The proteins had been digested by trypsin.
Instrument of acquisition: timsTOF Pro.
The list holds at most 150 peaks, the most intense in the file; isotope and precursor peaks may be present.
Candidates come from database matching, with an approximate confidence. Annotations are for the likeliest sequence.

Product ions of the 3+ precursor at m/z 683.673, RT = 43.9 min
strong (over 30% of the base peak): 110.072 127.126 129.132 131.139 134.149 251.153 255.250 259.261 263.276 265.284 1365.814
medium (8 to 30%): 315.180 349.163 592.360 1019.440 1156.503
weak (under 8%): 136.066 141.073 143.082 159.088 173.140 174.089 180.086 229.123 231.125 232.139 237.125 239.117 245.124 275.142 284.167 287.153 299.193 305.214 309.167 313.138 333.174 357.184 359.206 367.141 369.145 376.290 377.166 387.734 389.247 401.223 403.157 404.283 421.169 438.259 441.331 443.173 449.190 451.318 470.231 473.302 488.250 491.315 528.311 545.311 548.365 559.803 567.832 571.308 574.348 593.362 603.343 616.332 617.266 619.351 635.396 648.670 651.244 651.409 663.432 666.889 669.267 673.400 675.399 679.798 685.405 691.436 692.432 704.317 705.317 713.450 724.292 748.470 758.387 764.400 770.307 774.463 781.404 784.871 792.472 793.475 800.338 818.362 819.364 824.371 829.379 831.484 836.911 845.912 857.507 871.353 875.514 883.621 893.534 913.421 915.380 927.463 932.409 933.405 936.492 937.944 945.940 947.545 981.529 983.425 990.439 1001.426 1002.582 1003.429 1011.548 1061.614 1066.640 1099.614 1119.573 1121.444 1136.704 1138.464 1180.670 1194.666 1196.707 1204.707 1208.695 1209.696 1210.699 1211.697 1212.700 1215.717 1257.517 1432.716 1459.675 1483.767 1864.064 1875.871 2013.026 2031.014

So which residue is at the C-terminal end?
Arginine, symbol R.

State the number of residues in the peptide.
16 residues long.

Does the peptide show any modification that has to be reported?
Yes, it has a TMTpro tag on the N-terminus.

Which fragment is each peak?
110.072 → H immonium
127.126 → tag reporter
129.132 → tag reporter
131.139 → tag reporter
134.149 → tag reporter
245.124 → y2-NH3
305.214 → cleaved tag
359.206 → y3
376.290 → a1
403.157 → SNNS internal
404.283 → b1
470.231 → y4-H2O
473.302 → b2-H2O
488.250 → y4
491.315 → b2
574.348 → b3-H2O
592.360 → b3
593.362 → b3 iso1
616.332 → b9++
663.432 → a4
679.798 → y12++
691.436 → b4
704.317 → y6
705.317 → y6 iso1
774.463 → b5-H2O
781.404 → b12++
792.472 → b5
793.475 → b5 iso1
800.338 → y7-H2O
818.362 → y7
819.364 → y7 iso1
836.911 → b13-H2O++
845.912 → b13++
875.514 → b6-H2O
893.534 → b6
915.380 → y8-NH3
932.409 → y8
933.405 → y8 iso1
937.944 → b15++
1001.426 → y9-H2O
1019.440 → y9
1099.614 → b8-H2O
1156.503 → y10
1432.716 → b11

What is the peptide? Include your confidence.
1. (+304.21)-VSTVTTHSNNSEEPSR	0.99

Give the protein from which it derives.
Clusterin (Clu, G3HNJ3), residues 384 to 399.